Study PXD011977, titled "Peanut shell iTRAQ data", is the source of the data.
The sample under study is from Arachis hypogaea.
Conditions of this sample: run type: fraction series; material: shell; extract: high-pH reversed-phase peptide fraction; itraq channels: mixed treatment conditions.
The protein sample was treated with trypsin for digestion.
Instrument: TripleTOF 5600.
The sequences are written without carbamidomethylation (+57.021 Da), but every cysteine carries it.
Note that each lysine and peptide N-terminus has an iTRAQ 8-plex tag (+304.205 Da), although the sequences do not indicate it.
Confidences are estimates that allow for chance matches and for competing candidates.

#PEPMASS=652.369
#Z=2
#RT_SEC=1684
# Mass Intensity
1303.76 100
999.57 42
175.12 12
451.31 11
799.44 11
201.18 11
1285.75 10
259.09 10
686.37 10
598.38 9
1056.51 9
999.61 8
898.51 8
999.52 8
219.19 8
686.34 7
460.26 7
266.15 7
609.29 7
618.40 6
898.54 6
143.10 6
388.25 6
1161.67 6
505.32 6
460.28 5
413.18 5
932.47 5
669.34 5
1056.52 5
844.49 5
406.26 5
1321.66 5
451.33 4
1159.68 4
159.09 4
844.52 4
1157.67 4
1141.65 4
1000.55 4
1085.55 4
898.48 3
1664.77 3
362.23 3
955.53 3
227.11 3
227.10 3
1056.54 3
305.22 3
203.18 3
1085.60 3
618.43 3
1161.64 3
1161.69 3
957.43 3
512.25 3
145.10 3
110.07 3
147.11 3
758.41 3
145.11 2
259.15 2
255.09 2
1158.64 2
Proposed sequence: TVLPEWVR
Confidence in the match: high
Chemical formula: C54[13C]7H98N15[15N]O15; Explained intensity: 38%; Order not shown by the fragments: P4-E5, W6-V7
Ion assignments: imm(W) 159.09, y1 175.12, b1 406.26, y3 460.26, b2 505.32, b3 618.40, y5-17 669.34, y5 686.37, y6 799.44, b5 844.52, y7 898.51, prec 1303.76